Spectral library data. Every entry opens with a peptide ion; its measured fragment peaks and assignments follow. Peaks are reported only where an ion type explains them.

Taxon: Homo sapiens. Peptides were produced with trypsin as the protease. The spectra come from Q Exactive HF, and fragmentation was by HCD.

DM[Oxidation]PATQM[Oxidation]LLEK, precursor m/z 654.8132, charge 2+
129.102 803 y1-H2O
130.086 348 y1-NH3
147.113 708 y1
199.072 188 b2-CH4SO
258.145 132 y2-H2O
263.070 731 b2
276.156 141 y2
398.205 194 int PATQ
491.783 139 y9-CH4SO++
514.775 246 y9-H2O++
523.781 710 y9++
658.325 182 int PATQM[Oxidation]L
814.465 274 y7-CH4SO
878.464 492 y7
885.506 162 y8-CH4SO
949.505 243 y8
982.557 796 y9-CH4SO
1046.555 999 y9
Estimated confidence: 99%

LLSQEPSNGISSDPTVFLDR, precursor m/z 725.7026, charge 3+
120.081 330 Imm-F
143.118 74 int GI-CO
171.113 118 int GI
173.128 89 int LS-CO
175.119 402 y1
181.097 78 int PT-H2O
183.113 98 int LS-H2O
199.108 87 int PT
199.181 283 a2
201.123 114 int LS
216.098 145 int SQ
227.175 176 b2
229.118 61 int LD
345.141 89 int SQE
356.156 99 int PSNG
403.231 91 y3
424.238 209 y7++
458.226 64 int LSQE
469.240 58 int PSNGI
550.299 255 y4
571.308 128 b5
649.367 183 y5
750.419 137 y6
829.458 104 y7-H2O
847.467 999 y7
909.434 57 b9-NH3
926.458 197 b9
962.493 104 y8
1049.527 138 y9
1136.558 432 y10
Estimated confidence: 99%

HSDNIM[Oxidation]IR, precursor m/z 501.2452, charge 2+
158.093 157 y1-NH3
175.119 999 y1
225.099 359 b2
271.177 346 y2-NH3
288.203 242 y2
469.246 699 precursor-CH4SO++
492.242 385 precursor-H2O++
598.368 145 y5-CH4SO
713.395 298 y6-CH4SO
777.392 144 y6
800.427 903 y7-CH4SO
864.425 437 y7
Estimated confidence: 99%

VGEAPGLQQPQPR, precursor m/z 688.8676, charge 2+
129.102 136 a2
155.081 86 int PG
157.097 207 b2
169.098 30 int AP
175.119 123 y1
187.071 98 int GE
201.087 141 int EA
226.119 36 int QP
255.145 36 y2-NH3
258.109 269 int GEA
258.145 46 a3
268.166 54 int PGL
272.172 96 y2
286.139 279 b3
329.181 62 a4
357.177 118 b4
396.223 88 int PGLQ
497.283 379 y4
502.270 53 y9-NH3++
510.782 654 y9++
524.283 58 int PGLQQ
546.300 83 y10++
625.341 194 y5
753.399 230 y6
866.484 63 y7
923.503 189 y8
1003.532 55 y9-NH3
1020.558 999 y9
1091.592 66 y10
1277.655 32 y12
Estimated confidence: 99%